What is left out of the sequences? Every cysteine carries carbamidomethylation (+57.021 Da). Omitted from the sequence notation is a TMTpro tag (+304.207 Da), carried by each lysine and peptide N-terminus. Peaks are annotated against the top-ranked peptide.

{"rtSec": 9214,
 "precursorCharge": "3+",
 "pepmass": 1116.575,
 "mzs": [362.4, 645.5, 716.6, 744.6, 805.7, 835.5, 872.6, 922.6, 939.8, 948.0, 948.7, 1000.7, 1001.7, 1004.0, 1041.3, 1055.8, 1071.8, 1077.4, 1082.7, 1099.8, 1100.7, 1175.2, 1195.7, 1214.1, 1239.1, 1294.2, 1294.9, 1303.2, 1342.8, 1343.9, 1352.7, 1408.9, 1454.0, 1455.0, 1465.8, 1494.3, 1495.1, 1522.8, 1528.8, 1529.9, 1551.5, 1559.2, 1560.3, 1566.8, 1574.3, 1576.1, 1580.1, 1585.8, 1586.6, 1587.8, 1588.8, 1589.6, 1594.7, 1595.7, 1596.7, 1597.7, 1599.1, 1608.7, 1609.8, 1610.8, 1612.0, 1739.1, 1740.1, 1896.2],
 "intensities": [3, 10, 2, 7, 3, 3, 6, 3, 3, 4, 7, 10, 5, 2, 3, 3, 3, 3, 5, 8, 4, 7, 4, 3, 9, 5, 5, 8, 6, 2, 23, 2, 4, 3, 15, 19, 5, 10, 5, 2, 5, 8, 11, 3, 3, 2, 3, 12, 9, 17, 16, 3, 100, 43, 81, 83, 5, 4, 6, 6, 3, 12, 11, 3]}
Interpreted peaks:
835.5: y7
922.6: y8
1195.7: y10
1528.8: y12
1739.1: y14
948.0: y15++
1041.3: y17++
1239.1: y21++
362.4: b1
645.5: b4
744.6: b5
872.6: b6
1000.7: b7
1099.8: b8
1454.0: b12
805.7: b13++
1077.4: b17++
1001.7: b7 M+1
1100.7: b8 M+1
1455.0: b12 M+1
1529.9: y12 M+1
1740.1: y14 M+1
Candidates, best first:
1) GGPEVQQVPAGERPLWFICSGMGTQWR	highly likely, 90%
Modified residues: only the fixed ones
Calculated mass: 3346.6664 Da
Intensity explained: 18%
Protein's organism: Homo sapiens
Precursor neutral mass: 3346.703 Da

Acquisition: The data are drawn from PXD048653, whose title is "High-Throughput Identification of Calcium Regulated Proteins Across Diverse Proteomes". Source species: Homo sapiens. The sample: strain: HEK293T; material: cell lysate, soluble fraction after heating; treatment: thermal gradient 42-62 °C (PISA). Enzymatic digestion was performed using trypsin. Instrument: Orbitrap Eclipse, CID. Expect fragment mass errors of up to 0.5 m/z.